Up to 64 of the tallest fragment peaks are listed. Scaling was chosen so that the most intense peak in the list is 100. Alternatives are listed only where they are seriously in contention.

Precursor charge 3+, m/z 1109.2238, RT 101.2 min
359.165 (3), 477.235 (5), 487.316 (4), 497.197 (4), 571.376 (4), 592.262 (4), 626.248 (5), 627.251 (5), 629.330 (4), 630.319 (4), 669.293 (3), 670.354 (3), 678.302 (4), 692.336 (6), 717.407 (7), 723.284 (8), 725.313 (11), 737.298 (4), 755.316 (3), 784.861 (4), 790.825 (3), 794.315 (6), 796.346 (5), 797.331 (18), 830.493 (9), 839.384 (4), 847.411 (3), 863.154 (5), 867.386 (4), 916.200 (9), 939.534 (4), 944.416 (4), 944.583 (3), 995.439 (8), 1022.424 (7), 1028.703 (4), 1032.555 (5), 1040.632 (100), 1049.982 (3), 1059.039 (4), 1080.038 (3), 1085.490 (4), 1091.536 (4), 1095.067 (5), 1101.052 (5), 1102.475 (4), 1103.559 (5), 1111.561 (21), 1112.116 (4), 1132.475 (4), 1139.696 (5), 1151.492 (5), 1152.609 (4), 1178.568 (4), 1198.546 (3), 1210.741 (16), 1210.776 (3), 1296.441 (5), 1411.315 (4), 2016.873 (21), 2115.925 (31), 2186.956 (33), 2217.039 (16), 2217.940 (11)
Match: IYEDSDADLQLQGFYEEVAVPLLTDIQLK
Estimated confidence: high
Mods: none; Formula: C151H233N33O51; Calculated mass: 3324.6653 Da; Backbone bonds with an ion: 9 of 28; Order taken from the database: I1-D6, D8-L9, Q10-E17, P21-L22, T24-K29
Assigned peaks: y6 (717.407); y7 +L (830.493); y9 +PL (1040.632); y10 +V (1139.696); y11 +A (1210.741); y20++ (1152.609); b6 (723.284); b7 +A (794.315); b9 +DL (1022.424); b17 (2016.873); b18 +V (2115.925); b19 +A (2186.956); b10-H2O (1132.475); precursor-NH3+++ (1103.559); int. GFYE (497.197)

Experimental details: Proteolysis: trypsin. For these measurements the instrument was timsTOF Pro.